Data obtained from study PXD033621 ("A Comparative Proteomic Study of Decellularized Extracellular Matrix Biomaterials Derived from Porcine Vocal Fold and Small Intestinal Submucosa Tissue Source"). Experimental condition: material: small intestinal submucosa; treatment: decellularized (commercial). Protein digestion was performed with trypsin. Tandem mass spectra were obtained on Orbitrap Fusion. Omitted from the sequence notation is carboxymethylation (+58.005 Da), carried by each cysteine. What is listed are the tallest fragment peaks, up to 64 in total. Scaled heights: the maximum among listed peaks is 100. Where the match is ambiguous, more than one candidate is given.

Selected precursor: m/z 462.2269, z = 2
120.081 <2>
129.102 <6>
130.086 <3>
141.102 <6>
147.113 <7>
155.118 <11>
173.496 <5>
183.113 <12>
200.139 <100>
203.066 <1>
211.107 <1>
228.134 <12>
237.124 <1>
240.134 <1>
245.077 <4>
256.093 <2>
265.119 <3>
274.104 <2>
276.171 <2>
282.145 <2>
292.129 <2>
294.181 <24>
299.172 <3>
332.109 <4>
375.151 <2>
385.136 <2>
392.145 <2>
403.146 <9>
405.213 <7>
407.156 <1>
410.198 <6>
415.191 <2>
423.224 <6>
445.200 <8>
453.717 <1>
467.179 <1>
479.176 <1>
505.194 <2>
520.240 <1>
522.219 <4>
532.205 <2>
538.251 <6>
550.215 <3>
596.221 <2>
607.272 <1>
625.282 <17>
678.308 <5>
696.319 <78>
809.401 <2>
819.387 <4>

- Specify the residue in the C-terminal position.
  Lysine (K)

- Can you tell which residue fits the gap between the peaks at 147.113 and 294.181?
  The peaks are 147.068 apart, matching phenylalanine (F) with residue mass 147.068.

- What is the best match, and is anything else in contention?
  NIASDEFK
Confidence: 99%
Close rivals: none in contention

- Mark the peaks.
  147.113: y1, 294.181: y2, 423.224: y3, 538.251: y4, 625.282: y5, 696.319: y6, 809.401: y7, 228.134: b2, 299.172: b3, 129.102: y1-H2O, 130.086: y1-NH3, 276.171: y2-H2O, 405.213: y3-H2O, 520.240: y4-H2O, 607.272: y5-H2O, 678.308: y6-H2O, 211.107: b2-NH3, 282.145: b3-NH3, 200.139: a2, 453.717: parent-NH3^2, 203.066: SD internal, 245.077: DE internal, 256.093: ASD-H2O internal, 274.104: ASD internal, 332.109: SDE internal, 392.145: DEF internal, 403.146: ASDE internal, 479.176: SDEF internal, 120.081: immonium F

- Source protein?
  Collagen alpha-5(VI) chain (COL6A5, A0A8D1H7U8), residues 1967 to 1974 (not unique: other genes encoding it, 5).

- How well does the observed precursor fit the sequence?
  Theoretical m/z = 462.2271, thus error = -0.4 ppm.

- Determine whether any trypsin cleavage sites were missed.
  Missed sites: 0.

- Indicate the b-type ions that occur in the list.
  b2 and b3.